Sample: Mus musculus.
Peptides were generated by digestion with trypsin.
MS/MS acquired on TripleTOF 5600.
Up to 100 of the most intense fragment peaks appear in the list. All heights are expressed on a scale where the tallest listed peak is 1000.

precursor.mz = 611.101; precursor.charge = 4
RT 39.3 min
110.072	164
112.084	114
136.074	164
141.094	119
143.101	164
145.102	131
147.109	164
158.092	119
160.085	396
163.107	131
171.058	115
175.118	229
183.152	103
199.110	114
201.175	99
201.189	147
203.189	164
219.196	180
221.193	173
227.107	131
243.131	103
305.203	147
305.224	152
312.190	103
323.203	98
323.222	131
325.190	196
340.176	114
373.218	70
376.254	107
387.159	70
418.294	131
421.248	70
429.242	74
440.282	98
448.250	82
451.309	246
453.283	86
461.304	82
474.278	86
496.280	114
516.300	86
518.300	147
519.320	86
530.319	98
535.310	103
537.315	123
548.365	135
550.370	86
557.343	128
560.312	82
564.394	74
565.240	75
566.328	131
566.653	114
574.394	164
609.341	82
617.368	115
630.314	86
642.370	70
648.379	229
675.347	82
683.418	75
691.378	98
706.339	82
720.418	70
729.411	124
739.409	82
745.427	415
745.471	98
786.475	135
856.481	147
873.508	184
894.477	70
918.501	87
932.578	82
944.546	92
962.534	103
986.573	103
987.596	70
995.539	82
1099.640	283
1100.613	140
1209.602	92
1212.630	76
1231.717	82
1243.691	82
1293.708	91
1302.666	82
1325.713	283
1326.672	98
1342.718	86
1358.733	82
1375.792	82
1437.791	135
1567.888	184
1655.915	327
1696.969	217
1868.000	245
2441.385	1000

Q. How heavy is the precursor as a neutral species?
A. 2440.375 Da = 4 × (m/z − 1.00728).

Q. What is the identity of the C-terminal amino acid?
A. R (arginine).

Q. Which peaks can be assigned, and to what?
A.
2441.385: parent
745.427: y6
1655.915: y14
1099.640: y9
1325.713: b9-17
1868.000: y16
175.118: y1
648.379: y5
1696.969: b12
873.508: b5
574.394: b2
856.481: b5-17
786.475: b4
1437.791: b10-18
418.294: b1
566.328: b12^3+
158.092: y1-17
986.573: y8
1342.718: b9
448.250: b9^3+
373.218: y6^2+
421.248: y3

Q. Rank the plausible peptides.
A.
  (itraq8)-IRPDSSRPELLQPLNFVR	secure

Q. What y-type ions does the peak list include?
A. y1, y3, y5, y6, y8, y9, y14 and y16.

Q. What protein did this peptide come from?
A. Glycosyltransferase 8 domain-containing protein 2 (Glt8d2, Q640P4), residues 122 to 139.

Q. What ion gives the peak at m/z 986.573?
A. The m/z 986.573 peak is y8, meaning the last 8 residues (LQPLNFVR), charge 1+.

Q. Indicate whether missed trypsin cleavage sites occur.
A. No missed cleavages.